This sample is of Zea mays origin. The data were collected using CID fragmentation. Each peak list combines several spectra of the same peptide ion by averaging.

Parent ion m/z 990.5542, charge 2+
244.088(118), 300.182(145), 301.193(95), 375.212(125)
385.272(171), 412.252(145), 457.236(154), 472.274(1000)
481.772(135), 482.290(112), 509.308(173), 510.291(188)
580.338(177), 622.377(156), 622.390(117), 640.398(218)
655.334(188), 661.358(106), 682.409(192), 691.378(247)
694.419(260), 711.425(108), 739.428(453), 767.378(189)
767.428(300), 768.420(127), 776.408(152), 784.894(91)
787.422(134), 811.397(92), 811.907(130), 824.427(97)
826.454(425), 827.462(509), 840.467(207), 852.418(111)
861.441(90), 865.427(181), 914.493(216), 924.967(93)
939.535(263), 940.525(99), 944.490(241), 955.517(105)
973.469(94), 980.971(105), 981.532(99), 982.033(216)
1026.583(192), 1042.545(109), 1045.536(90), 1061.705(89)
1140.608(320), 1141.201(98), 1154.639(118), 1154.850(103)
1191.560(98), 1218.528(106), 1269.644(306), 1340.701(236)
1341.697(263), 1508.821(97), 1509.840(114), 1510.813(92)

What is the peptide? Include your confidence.
LSVLNLAENSLSGPIPDLK (near certain)

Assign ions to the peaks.
375.212: y3, 472.274: y4, 682.409: y6, 739.428: y7, 826.454: y8, 939.535: y9, 1026.583: y10, 1140.608: y11, 1269.644: y12, 1340.701: y13, 300.182: b3, 640.398: b6, 711.425: b7, 840.467: b8, 1154.639: b11, 1508.821: b15, 924.967: y18-H2O^2+, 509.308: b5-H2O, 510.291: b5-NH3, 622.390: b6-H2O, 694.419: b7-NH3, 981.532: precursor-H2O^2+, 982.033: precursor-NH3^2+, 244.088: internal EN, 412.252: internal LNLA, 940.525: y9 isotope, 1341.697: y13 isotope, 1509.840: b15 isotope